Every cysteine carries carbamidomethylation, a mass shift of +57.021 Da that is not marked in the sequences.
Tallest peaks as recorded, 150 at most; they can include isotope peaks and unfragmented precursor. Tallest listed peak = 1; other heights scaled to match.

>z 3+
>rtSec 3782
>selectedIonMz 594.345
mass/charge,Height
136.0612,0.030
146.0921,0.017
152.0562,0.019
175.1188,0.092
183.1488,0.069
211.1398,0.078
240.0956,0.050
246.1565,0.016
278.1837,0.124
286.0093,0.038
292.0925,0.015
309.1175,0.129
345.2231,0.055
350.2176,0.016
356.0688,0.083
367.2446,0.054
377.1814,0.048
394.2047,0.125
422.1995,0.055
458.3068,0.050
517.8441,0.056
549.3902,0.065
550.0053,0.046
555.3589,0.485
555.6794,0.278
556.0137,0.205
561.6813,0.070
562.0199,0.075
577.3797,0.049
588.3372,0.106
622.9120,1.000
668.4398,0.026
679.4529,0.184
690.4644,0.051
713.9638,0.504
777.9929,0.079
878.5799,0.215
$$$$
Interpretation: QQS[+79.9663]LPLRPIIPLVAR (99%)
Mods: phosphorylation on S3; Elemental formula: C78H138N23O22P; Calculated monoisotopic mass: 1780.0124 Da; Explained intensity: 72%; Cleavages seen: 10 of 14; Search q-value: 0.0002; Protein's organism: Homo sapiens; Measured neutral mass: 1780.013 Da; Order taken from the database: Q1-S3, P5-L6, P8-I9
Fragment matches:
y1	175.12
y2	246.16
y3	345.22
y4	458.31
y5	555.36
y5^2	278.18
y6	668.44
y8	878.58
y9^2	517.84
y11^2	622.91
y12^2	679.45
y13-H3PO4^2	713.96
y14-H3PO4^2	777.99
b2-NH3	240.10
p-H3PO4^3	561.68
p-H2O^3	588.34
PLR internal	367.24
PLRPI internal	577.38
PLRPII internal	690.46
p-H3PO4^3 13C	562.02

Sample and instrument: Organism: Homo sapiens. Recorded for this sample: material: cancer cell line. Proteolysis: trypsin. Source instrument: Q Exactive Plus.